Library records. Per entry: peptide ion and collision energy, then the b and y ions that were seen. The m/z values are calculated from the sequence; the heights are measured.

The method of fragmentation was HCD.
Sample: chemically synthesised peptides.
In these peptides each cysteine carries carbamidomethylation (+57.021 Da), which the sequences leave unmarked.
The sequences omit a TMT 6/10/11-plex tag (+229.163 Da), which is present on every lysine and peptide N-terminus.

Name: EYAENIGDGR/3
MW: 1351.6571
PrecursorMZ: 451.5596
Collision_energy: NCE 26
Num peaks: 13
175.1190 250 y1
232.1404 480 y2
259.1401 40 y5^2+
347.1674 100 y3
404.1888 999 y4
517.2729 320 y5
522.2761 370 b2
593.3132 290 b3
631.3158 579 y6
722.3558 120 b4
760.3584 110 y7
831.3955 50 y8
836.3987 100 b5

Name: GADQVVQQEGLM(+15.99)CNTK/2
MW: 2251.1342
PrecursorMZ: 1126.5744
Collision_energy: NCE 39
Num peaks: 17
287.1917 110 b1
358.2288 110 b2
376.2757 260 y1
473.2557 999 b3
477.3234 160 y2
591.3663 130 y3
601.3143 559 b4
700.3827 480 b5
751.3970 130 y4
799.4511 270 b6
898.4324 20 y5
927.5097 140 b7
1055.5682 60 b8
1068.5380 10 y7
1184.6108 40 b9
1241.6323 30 b10
1354.7164 20 b11

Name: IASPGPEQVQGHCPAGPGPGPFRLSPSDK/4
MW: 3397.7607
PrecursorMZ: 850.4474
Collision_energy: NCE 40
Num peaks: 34
343.2543 320 b1
376.2757 739 y1
414.2914 380 b2
491.3027 50 y2
496.2787 30 y12^3+
501.3234 979 b3
578.3347 50 y3
638.3666 50 y9^2+
655.3976 929 b5
675.3875 290 y4
715.4037 110 y11^2+
715.8831 150 b12^2+
743.9144 40 y12^2+
752.4504 30 b6
762.4195 160 y5
792.4408 230 y13^2+
795.8984 50 b13^2+
797.4127 50 y21^3+
820.9515 180 y14^2+
856.4701 130 y15^2+
875.5035 120 y6
881.4930 420 b7
904.9965 999 y16^2+
934.4712 40 y25^3+
985.0118 270 y17^2+
1009.5516 460 b8
1053.5413 60 y18^2+
1082.0520 80 y19^2+
1108.6200 220 b9
1146.0813 40 y20^2+
1195.6155 30 y21^2+
1236.6786 190 b10
1293.7001 220 b11
1430.7589 40 b12

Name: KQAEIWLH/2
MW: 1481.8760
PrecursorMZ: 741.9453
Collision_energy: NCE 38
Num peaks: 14
156.0768 999 y1
269.1608 150 y2
455.2401 30 y3
458.2868 929 b4^2+
514.8289 430 b5^2+
587.4281 130 b1
607.8685 160 b6^2+
664.4105 50 b7^2+
715.4867 80 b2
786.5238 70 b3
915.5664 390 b4
1028.6505 190 b5
1214.7297 70 b6
1327.8138 20 b7

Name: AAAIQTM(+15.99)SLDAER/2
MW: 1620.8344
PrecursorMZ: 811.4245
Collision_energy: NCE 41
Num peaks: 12
175.1190 679 y1
301.2073 519 b1
304.1616 50 y2
372.2444 579 b2
375.1987 939 y3
443.2816 999 b3
490.2256 60 y4
556.3656 609 b4
603.3097 120 y5
684.4242 330 b5
690.3417 110 y6
785.4719 130 b6

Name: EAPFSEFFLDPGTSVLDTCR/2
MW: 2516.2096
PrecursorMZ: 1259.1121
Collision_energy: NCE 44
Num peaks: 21
175.1190 240 y1
335.1496 80 y2
359.2128 999 b1
430.2499 480 b2
436.1973 659 y3
527.3027 120 b3
551.2242 60 y4
664.3083 40 y5
674.3711 110 b4
761.4031 90 b5
763.3767 30 y6
850.4088 40 y7
890.4457 200 b6
951.4564 20 y8
1008.4778 20 y9
1037.5142 80 b7
1044.4907 20 y18^2+
1105.5306 649 y10
1184.5825 40 b8
1297.6666 10 b9
1412.6936 30 b10

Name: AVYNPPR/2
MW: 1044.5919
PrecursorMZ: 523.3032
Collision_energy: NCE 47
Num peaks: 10
175.1190 425 y1
272.1717 92 y2
301.2073 700 b1
369.2245 471 y3
400.2757 999 b2
483.2674 92 y4
563.3391 735 b3
646.3307 92 y5
677.3820 700 b4
745.3992 92 y6